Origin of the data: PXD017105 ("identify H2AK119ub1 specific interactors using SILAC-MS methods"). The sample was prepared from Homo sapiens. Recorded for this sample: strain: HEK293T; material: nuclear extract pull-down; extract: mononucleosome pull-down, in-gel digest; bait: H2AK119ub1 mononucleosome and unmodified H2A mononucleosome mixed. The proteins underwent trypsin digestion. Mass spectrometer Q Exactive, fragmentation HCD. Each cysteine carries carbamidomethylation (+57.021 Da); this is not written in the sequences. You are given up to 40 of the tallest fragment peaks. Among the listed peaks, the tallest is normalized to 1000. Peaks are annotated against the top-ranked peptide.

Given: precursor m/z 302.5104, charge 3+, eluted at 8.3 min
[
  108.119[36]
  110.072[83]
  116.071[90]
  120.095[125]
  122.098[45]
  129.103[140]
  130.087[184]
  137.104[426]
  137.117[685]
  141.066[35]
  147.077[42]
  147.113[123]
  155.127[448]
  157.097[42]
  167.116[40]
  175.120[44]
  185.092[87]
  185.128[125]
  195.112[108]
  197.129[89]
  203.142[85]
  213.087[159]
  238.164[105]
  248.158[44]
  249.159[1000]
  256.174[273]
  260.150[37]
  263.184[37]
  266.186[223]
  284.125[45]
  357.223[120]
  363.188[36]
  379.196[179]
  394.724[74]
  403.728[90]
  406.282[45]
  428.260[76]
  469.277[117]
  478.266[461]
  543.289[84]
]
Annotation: y1 +K[+8.0142] 155.127; y2 +T 256.174; y3 +T 357.223; y4 +A 428.260; y5 +D 543.289; y7++ +R[+10.0083]P 403.728; b2 +VR[+10.0083] 266.186; b4 +PD 478.266; y1-H2O 137.117; y2-H2O 238.164; y7-H2O++ 394.724; b2-NH3 249.159; int PD-CO 185.092; int PD 213.087; int PDA 284.125; int R[+10.0083]PD 379.196
Peptide call: VR[+10.0083]PDATTK[+8.0142] 0.99
PTMs: a heavy SILAC label on R2 and a heavy SILAC label on K8; Chemical formula: C25[13C]12H66N6[15N]6O13; Mass error: -0.4 ppm; Bond coverage: 7 of 7; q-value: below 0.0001; Protein match: Nucleolar transcription factor 1 (UBTF, P17480); Organism: Homo sapiens; Residues the ladder does not order: none